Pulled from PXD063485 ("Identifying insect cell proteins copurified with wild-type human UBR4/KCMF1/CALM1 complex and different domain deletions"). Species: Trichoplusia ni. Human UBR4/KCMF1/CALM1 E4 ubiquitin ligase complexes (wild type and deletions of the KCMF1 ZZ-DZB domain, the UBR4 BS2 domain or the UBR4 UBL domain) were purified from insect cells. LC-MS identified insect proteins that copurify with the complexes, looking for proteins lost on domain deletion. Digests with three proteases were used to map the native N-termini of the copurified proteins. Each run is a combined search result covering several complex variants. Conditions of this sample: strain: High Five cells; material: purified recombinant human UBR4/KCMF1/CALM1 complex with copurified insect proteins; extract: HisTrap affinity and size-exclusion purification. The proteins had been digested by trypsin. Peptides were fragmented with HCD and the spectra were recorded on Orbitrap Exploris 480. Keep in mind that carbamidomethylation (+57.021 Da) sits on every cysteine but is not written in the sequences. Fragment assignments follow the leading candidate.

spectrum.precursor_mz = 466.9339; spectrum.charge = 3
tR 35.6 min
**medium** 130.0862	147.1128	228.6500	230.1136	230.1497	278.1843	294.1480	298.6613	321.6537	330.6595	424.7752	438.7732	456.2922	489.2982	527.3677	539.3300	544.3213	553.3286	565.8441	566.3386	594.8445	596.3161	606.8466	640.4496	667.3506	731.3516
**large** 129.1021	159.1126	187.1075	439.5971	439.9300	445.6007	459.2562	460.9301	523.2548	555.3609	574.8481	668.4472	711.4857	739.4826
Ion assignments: y1 +K at 147.1128, y2 +M[Oxidation] at 294.1480, y4 +TQ at 523.2548, y5++ +H at 330.6595, y6 +A at 731.3516, y10++ at 606.8466, b2 +SV at 187.1075, b4 +IR at 456.2922, b4++ at 228.6500, b5 +V at 555.3609, b5++ at 278.1843, b6 +I at 668.4472, b7 +A at 739.4826, b8++ +H at 438.7732, b9++ +T at 489.2982, b10++ +Q at 553.3286, y1-H2O at 129.1021, y1-NH3 at 130.0862, y2-CH4SO at 230.1497, y4-CH4SO at 459.2562, y5-CH4SO at 596.3161, y5-CH4SO++ at 298.6613, y5-H2O++ at 321.6537, y6-CH4SO at 667.3506, y10-CH4SO++ at 574.8481, b10-H2O++ at 544.3213, a2 at 159.1126, a5 at 527.3677, a6 at 640.4496, a7 at 711.4857, precursor-CH4SO+++ at 445.6007, precursor-H2O+++ at 460.9301, TQ internal at 230.1136
Leading candidate: SVIRVIAHTQM[Oxidation]K - 0.99
Modified residues: oxidation on M11; Precursor error: -1.0 ppm; Intensity explained: 86%; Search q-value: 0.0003; Protein: 60S ribosomal protein L3 (LOC113506956, A0A7E5WYP5); Residues: 158-169; Species: Trichoplusia ni; Peptide ends: one end was not made by the enzyme; Order taken from the database: S1-V2, I3-R4